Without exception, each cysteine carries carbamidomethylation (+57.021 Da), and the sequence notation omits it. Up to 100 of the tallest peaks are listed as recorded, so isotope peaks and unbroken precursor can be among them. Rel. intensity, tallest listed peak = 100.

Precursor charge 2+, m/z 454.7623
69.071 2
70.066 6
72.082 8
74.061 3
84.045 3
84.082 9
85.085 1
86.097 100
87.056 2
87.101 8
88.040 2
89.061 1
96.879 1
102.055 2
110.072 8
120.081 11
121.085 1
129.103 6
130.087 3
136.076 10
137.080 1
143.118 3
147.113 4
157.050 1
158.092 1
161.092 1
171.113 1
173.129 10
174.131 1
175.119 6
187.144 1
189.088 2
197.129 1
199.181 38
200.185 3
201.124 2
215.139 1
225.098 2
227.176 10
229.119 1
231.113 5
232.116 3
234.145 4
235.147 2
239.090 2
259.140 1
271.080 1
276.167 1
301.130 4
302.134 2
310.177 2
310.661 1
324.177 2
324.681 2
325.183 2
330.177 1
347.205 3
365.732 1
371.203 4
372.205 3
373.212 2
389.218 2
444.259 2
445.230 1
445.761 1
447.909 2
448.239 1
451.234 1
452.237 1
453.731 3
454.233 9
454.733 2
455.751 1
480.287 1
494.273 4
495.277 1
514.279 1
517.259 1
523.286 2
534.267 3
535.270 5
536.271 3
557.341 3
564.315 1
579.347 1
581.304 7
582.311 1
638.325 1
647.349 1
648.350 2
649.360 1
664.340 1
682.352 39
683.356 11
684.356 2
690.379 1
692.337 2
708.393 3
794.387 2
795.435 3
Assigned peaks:
- y1, 175.119
- y2, 276.167
- y3, 347.205
- y4, 494.273
- y5, 581.304
- y6, 682.352
- y7, 795.435
- b2, 227.176
- y1-NH3, 158.092
- y2-NH3, 259.140
- y3-NH3, 330.177
- y6-H2O, 664.340
- y7-H2O++, 389.218
- a2, 199.181
- precursor-H2O++, 445.761
- internal TS-CO, 161.092
- internal IT-CO, 187.144
- internal TS, 189.088
- internal IT-H2O, 197.129
- internal IT, 215.139
- immonium T, 74.061
- immonium L/I, 86.097
- immonium F, 120.081
- immonium L/I iso1, 87.101
- immonium F iso1, 121.085
- a2 iso1, 200.185
- y4 iso1, 495.277
- y5 iso1, 582.311
- y6 iso1, 683.356
- y6 iso2, 684.356
Top candidate: LITSFATR, 99%
Chemical formula: C41H69N11O12; Calculated mass: 907.5127 Da; Precursor error: -2.9 ppm; Matched intensity: 58%; Cleavages seen: 7 of 7; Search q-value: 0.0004; Protein: Coatomer subunit gamma (SEC21, P32074); Location: 286-293; Protein's organism: Saccharomyces cerevisiae

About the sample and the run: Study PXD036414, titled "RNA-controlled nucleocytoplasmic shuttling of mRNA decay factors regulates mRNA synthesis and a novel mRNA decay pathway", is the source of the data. The material is from Saccharomyces cerevisiae. Sample conditions: treatment: anti-FLAG pull-down (bait Xrn1-FLAG); extract: SDS-PAGE in-gel tryptic digest. Protein digestion was performed with trypsin. MS instrument: Q Exactive | fragmentation: HCD.